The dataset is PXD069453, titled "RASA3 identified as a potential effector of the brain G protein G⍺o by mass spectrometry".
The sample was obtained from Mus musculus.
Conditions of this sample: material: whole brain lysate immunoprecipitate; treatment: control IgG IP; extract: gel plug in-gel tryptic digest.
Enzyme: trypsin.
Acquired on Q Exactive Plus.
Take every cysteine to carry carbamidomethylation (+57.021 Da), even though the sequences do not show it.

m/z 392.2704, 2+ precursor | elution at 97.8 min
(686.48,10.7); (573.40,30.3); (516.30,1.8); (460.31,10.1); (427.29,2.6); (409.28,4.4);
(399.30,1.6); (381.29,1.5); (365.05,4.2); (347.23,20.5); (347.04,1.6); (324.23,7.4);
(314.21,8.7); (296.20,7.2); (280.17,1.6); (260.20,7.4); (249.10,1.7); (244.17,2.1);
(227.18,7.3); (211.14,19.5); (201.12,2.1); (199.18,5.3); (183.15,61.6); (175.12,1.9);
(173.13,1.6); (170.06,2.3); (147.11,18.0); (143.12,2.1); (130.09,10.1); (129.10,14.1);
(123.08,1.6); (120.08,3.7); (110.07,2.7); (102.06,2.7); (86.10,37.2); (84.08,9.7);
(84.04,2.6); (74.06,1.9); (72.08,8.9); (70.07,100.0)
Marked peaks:
147.11  y1
260.20  y2
347.23  y3
460.31  y4
573.40  y5
686.48  y6
211.14  b2
324.23  b3
129.10  y1-H2O
130.09  y1-NH3
70.07  a1
183.15  a2
173.13  internal IS-CO
199.18  internal LL-CO
201.12  internal IS
227.18  internal LL
296.20  internal LIS-H2O
314.21  internal LIS
427.29  internal LLIS
84.08  K-NH3 immonium
86.10  L/I immonium
Best match: [Delta:H(2)C(2)]-ALLISLK (prob. 30%) or [Delta:H(2)C(2)]-ALLLSLK (prob. 30%) or PLILTVK (prob. 20%) or LPLLSLK (prob. 5%)
Neutral mass: 782.526 Da